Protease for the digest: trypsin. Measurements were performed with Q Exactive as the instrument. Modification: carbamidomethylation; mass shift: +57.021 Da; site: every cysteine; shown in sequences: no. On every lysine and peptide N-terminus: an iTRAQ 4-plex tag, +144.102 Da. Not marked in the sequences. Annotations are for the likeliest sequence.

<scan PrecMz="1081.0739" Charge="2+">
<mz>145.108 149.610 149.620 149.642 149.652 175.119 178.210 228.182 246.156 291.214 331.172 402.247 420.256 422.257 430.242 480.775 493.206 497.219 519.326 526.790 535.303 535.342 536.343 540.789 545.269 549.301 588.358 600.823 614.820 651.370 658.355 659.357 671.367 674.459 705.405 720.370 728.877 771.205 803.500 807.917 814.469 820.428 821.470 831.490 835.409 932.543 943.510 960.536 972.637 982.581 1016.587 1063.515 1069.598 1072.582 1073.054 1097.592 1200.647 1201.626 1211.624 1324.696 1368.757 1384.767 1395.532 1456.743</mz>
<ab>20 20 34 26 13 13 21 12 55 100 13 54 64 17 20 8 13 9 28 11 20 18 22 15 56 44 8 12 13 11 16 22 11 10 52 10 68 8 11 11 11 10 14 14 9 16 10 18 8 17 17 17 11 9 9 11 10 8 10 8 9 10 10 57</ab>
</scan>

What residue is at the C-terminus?
K (lysine).

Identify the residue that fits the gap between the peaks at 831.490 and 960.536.
The residue matching the gap of 129.046 is glutamate (E), residue mass 129.043.

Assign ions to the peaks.
ion	m/z
y1+	291.21
y2+	420.26
y3+	519.33
y4+	705.41
y5+	820.43
y8+	1201.63
b4+	831.49
b5+	960.54
b6+	1097.59
b6++	549.30
b7++	614.82
b8++	671.37
b9+	1456.74
b9++	728.88
y2-H2O+	402.25
b4-NH3+	814.47
b5-NH3+	943.51
b6-NH3++	540.79
b8-NH3+	1324.70
b9-NH3++	720.37
a3+	674.46
a4+	803.50
a5+	932.54
a6+	1069.60
int HMID	497.22
cleaved tag	145.11

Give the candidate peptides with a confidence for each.
RKEEEHMIDWVEK
Certainty: very high

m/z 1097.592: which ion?
Ion: b6+. m/z: 1097.592. Corresponds to the first 6 residues (RKEEEH), charge 1+.